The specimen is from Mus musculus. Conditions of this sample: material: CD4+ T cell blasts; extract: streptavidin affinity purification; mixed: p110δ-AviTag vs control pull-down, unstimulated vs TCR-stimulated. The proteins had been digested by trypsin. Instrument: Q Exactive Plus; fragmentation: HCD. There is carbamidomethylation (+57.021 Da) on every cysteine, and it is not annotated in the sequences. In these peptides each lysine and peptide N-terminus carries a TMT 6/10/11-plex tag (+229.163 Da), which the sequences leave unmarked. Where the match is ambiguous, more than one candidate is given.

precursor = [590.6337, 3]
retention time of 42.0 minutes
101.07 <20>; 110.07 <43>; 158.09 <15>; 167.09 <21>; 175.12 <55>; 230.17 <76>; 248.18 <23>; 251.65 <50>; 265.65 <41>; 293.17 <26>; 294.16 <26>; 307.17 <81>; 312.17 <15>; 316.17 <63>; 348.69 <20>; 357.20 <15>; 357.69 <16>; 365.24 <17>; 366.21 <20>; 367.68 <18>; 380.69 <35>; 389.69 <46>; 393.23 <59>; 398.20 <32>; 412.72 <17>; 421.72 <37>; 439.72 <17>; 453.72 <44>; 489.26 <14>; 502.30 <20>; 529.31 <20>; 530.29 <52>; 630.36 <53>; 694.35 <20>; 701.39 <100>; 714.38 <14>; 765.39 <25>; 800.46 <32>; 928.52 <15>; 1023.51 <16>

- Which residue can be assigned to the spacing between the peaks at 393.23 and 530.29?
  A difference of 137.06 is observed; it matches histidine (H), residue mass 137.06.

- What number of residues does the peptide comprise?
  Length: 13 residues.

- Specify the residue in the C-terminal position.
  R, that is, arginine.

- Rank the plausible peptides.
  YHTM[Oxidation]QVATSIM[Oxidation]AR, 0.99

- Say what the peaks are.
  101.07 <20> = imm. Q; 110.07 <43> = imm. H; 158.09 <15> = y1-NH3; 167.09 <21> = ?; 175.12 <55> = y1; 230.17 <76> = intact tag; 248.18 <23> = ?; 251.65 <50> = ?; 265.65 <41> = b2^2; 293.17 <26> = ?; 294.16 <26> = ?; 307.17 <81> = b3-H2O^2; 312.17 <15> = ?; 316.17 <63> = b3^2; 348.69 <20> = ?; 357.20 <15> = ?; 357.69 <16> = ?; 365.24 <17> = a1; 366.21 <20> = ?; 367.68 <18> = ?; 380.69 <35> = b4-H2O^2; 389.69 <46> = b4^2; 393.23 <59> = b1; 398.20 <32> = ?; 412.72 <17> = ?; 421.72 <37> = ?; 439.72 <17> = ?; 453.72 <44> = b5^2; 489.26 <14> = ?; 502.30 <20> = a2; 529.31 <20> = y5-CH4SO; 530.29 <52> = b2; 630.36 <53> = y6-CH4SO; 694.35 <20> = y6; 701.39 <100> = y7-CH4SO; 714.38 <14> = b4-CH4SO; 765.39 <25> = y7; 800.46 <32> = y8-CH4SO; 928.52 <15> = y9-CH4SO; 1023.51 <16> = ?